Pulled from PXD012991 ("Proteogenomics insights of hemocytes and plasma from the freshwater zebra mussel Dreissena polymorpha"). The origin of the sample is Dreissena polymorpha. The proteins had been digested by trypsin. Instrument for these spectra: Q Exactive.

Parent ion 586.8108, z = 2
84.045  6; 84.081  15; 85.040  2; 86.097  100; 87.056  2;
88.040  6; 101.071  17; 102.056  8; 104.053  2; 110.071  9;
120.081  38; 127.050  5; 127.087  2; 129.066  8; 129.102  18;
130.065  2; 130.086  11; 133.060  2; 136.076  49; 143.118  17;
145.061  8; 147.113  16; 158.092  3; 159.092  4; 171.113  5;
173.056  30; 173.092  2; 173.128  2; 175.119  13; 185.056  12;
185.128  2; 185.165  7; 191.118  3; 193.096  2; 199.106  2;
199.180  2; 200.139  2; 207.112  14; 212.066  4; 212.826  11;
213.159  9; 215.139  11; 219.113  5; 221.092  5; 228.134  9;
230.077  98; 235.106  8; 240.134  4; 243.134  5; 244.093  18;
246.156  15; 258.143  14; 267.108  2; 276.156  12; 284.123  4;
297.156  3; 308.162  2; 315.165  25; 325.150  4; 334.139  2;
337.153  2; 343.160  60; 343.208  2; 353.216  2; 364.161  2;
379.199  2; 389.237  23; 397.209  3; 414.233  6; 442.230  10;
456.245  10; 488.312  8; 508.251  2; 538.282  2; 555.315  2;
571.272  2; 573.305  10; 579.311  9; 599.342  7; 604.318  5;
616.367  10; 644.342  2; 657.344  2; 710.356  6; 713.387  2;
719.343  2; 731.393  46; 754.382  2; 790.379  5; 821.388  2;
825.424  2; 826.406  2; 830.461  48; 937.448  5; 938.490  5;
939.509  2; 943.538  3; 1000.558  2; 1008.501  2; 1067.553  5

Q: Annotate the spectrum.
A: 147.113 [y_1], 276.156 [y_2], 389.237 [y_3], 488.312 [y_4], 616.367 [y_5], 731.393 [y_6], 830.461 [y_7], 943.538 [y_8], 1000.558 [y_9], 173.056 [b_2], 230.077 [b_3], 343.160 [b_4], 442.230 [b_5], 129.102 [y_1-H2O], 130.086 [y_1-NH3], 258.143 [y_2-H2O], 599.342 [y_5-NH3], 713.387 [y_6-H2O], 212.066 [b_3-H2O], 325.150 [b_4-H2O], 1008.501 [b_10-H2O], 88.040 [a_1], 145.061 [a_2], 315.165 [a_4], 414.233 [a_5], 143.118 [internal GL-CO], 171.113 [internal GL], 185.165 [internal LV-CO], 200.139 [internal QV-CO], 213.159 [internal LV], 215.139 [internal LE-CO], 228.134 [internal QV], 243.134 [internal LE], 244.093 [internal DQ], 456.245 [internal LVDQ], 84.045 [immonium E-H2O], 84.081 [immonium K-NH3], 86.097 [immonium L/I], 101.071 [immonium Q], 102.056 [immonium E]

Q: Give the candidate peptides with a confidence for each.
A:
#1 DGGLVDQVLEK (99%)

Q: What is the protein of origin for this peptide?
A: Transmembrane protein 192 (DPMN_075585, A0A9D4BMM9), residues 222 to 232.